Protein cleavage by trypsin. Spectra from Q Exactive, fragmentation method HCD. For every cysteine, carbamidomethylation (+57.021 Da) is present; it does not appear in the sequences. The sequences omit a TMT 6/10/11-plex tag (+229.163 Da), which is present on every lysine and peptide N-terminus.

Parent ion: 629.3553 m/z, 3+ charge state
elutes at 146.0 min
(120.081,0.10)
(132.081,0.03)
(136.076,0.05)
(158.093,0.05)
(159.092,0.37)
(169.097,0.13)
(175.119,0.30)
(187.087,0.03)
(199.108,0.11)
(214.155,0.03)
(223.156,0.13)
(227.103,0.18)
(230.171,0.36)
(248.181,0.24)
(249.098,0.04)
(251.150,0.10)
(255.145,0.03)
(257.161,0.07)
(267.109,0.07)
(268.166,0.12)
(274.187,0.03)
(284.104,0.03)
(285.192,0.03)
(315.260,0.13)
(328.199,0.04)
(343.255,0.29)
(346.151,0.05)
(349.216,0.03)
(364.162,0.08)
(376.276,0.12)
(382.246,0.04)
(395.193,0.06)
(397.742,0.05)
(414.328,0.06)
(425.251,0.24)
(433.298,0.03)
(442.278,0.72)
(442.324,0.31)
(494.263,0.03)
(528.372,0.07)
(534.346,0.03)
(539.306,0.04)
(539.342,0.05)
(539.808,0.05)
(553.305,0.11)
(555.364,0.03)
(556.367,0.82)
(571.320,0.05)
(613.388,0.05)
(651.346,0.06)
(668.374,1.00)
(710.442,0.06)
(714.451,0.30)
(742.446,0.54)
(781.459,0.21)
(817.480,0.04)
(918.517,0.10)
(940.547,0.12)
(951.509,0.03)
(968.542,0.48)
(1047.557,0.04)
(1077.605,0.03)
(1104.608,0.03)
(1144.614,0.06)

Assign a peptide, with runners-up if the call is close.
1) LVNWPEHLPEPAVR	99%

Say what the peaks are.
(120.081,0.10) ?
(132.081,0.03) ?
(136.076,0.05) ?
(158.093,0.05) y1-NH3
(159.092,0.37) imm. W
(169.097,0.13) int PA
(175.119,0.30) y1
(187.087,0.03) ?
(199.108,0.11) int PE-CO
(214.155,0.03) ?
(223.156,0.13) int HL-CO
(227.103,0.18) int PE
(230.171,0.36) tag ion
(248.181,0.24) ?
(249.098,0.04) int EH-H2O
(251.150,0.10) int HL
(255.145,0.03) ?
(257.161,0.07) y2-NH3
(267.109,0.07) int EH
(268.166,0.12) int PAV
(274.187,0.03) y2
(284.104,0.03) ?
(285.192,0.03) ?
(315.260,0.13) a1
(328.199,0.04) y3-NH3
(343.255,0.29) b1
(346.151,0.05) int PEH-H2O
(349.216,0.03) ?
(364.162,0.08) int PEH
(376.276,0.12) ?
(382.246,0.04) ?
(395.193,0.06) int PEPA
(397.742,0.05) ?
(414.328,0.06) a2
(425.251,0.24) y4-NH3
(433.298,0.03) ?
(442.278,0.72) y4
(442.324,0.31) b2
(494.263,0.03) int PEPAV
(528.372,0.07) a3
(534.346,0.03) ?
(539.306,0.04) ?
(539.342,0.05) b3-NH3
(539.808,0.05) ?
(553.305,0.11) b7^2
(555.364,0.03) ?
(556.367,0.82) b3
(571.320,0.05) y5
(613.388,0.05) ?
(651.346,0.06) y6-NH3
(668.374,1.00) y6
(710.442,0.06) ?
(714.451,0.30) a4
(742.446,0.54) b4
(781.459,0.21) y7
(817.480,0.04) ?
(918.517,0.10) y8
(940.547,0.12) a6
(951.509,0.03) b6-NH3
(968.542,0.48) b6
(1047.557,0.04) y9
(1077.605,0.03) ?
(1104.608,0.03) ?
(1144.614,0.06) y10

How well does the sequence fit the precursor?
+1.5 ppm, based on a calculated m/z of 629.3544.

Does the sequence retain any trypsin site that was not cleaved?
None present.

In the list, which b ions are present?
b1, b2, b3, b4, b6 and b7.